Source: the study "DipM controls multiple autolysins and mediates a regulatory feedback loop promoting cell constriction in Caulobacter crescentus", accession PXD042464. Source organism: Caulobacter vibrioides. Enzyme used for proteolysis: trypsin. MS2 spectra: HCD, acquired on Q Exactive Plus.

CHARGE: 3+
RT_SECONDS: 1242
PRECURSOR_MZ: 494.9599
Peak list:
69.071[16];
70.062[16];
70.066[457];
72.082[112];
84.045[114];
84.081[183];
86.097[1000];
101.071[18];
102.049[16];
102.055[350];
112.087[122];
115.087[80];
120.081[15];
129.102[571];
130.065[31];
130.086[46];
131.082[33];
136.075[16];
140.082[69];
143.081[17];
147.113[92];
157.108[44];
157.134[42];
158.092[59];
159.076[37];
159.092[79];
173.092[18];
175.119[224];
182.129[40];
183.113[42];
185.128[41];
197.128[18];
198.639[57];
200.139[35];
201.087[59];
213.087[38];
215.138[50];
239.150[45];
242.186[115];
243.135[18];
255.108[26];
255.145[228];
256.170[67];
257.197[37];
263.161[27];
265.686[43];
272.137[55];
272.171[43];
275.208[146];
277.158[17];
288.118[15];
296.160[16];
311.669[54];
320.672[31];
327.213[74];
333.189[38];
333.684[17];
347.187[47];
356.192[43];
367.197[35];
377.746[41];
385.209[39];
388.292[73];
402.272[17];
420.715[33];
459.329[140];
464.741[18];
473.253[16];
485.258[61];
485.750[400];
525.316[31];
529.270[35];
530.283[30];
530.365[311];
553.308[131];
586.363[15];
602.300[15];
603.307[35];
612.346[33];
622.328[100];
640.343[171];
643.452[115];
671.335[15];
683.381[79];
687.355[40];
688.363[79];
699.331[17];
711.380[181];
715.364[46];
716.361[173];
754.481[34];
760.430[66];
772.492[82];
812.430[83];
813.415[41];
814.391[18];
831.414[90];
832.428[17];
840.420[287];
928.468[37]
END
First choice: VRAPESAEIAALKK (near certain, 99%)
Monoisotopic mass: 1481.8566 Da; Share of listed intensity explained: 70%; Backbone bonds with an ion: 10 of 13; Protein match: NAD(P) transhydrogenase subunit alpha part 1 (CCNA_03414, A0A0H3CC88); Position in protein: 77-90
Fragment assignments: imm. P = 70.066, imm. V = 72.082, imm. E-H2O = 84.045, imm. K-NH3 = 84.081, imm. L/I = 86.097, imm. E = 102.055, imm. R-NH3 = 112.087, AA-CO internal = 115.087, b(2)-NH3²⁺ = 120.081, y(1)-H2O = 129.102, y(1)-NH3 = 130.086, SA-CO internal = 131.082, AA internal = 143.081, y(1) = 147.113, IA-CO internal = 157.134, SA internal = 159.076, AE-CO internal = 173.092, IA internal = 185.128, AE internal = 201.087, EI-CO internal = 215.138, b(2)-NH3 = 239.150, LK internal = 242.186, EI internal = 243.135, y(2)-H2O = 257.197, y(5)²⁺ = 265.686, y(2) = 275.208, b(5)²⁺ = 277.158, ESA internal = 288.118, b(6)-H2O²⁺ = 311.669, b(6)²⁺ = 320.672, b(3) = 327.213, b(7)-H2O²⁺ = 347.187, b(7)²⁺ = 356.192, y(7)-H2O²⁺ = 377.746, AEIA internal = 385.209, y(3) = 388.292, b(8)²⁺ = 420.715, y(4) = 459.329, a(5) = 525.316, y(5) = 530.365, b(5) = 553.308, a(6) = 612.346, b(6)-H2O = 622.328, b(6) = 640.343, y(6) = 643.452, a(7) = 683.381, b(7) = 711.380, y(7)-H2O = 754.481, y(7) = 772.492, a(8) = 812.430, b(8) = 840.420